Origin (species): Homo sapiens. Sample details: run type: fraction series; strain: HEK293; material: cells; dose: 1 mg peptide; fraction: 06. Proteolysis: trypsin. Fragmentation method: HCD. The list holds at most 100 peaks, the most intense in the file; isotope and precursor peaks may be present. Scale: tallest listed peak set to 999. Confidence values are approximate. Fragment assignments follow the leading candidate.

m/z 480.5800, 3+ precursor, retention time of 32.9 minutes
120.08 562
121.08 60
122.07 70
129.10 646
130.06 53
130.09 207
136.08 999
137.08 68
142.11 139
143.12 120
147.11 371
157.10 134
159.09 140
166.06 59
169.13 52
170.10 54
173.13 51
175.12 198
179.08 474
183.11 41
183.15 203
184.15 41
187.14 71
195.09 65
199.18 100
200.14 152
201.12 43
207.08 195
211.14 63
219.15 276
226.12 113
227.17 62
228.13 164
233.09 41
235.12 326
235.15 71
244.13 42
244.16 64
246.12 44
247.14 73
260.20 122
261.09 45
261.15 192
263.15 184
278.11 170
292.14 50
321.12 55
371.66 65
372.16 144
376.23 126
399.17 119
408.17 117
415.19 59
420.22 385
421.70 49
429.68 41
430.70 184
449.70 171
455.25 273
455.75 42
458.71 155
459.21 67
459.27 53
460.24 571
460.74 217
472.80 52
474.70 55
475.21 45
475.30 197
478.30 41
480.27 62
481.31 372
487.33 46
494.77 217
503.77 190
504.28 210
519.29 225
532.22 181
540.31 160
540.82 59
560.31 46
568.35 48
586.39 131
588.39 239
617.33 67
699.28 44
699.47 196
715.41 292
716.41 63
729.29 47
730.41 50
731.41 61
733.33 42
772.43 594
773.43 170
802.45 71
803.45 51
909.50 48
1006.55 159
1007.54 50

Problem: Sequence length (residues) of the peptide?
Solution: The peptide has 13 residues.

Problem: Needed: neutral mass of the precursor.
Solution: (m/z − 1.00728) × 3 = 1438.718 Da.

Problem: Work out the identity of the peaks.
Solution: y1 at 175.12, y4 at 420.22, y5 at 519.29, y7 at 715.41, y8 at 772.43, y9 at 909.50, y9^2+ at 455.25, y10 at 1006.55, y10^2+ at 503.77, y11^2+ at 560.31, y12^2+ at 617.33, b1 at 207.08, b2 at 321.12, y10-18^2+ at 494.77, a1 at 179.08, internal VGS-18 at 226.12, internal VGS at 244.13, internal PHG at 292.14, imm Y at 136.08, imm Y 13C at 137.08, y9^2+ 13C at 455.75, y10^2+ 13C at 504.28, y8 13C at 773.43

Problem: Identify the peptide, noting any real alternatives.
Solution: {"[+43.0058]-YNIPHGPVVGSTR": "fairly high"}

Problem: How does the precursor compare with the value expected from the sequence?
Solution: The mass error is -9.4 ppm, as the calculated m/z is 480.5845.

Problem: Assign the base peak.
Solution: The signal at m/z 136.08 is annotated imm Y: the immonium ion of tyrosine.

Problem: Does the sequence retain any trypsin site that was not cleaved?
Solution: None present.

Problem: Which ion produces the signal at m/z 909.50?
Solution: That's y9 at m/z 909.50, in other words the last 9 residues (HGPVVGSTR), charge 1+.